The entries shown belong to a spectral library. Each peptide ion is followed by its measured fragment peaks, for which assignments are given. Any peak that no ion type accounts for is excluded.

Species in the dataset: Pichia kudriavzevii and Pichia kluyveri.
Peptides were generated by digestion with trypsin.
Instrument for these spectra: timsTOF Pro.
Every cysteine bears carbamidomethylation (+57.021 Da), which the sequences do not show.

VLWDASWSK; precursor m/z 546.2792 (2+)
#1 879.398 100 y7
#2 693.318 31 y6
#3 578.290 13 y5
#4 992.486 7 y8
#5 440.202 5 y7 2+
#6 507.258 5 y4
#7 945.453 2 b8
#8 399.233 2 b3
Probability correct: 99%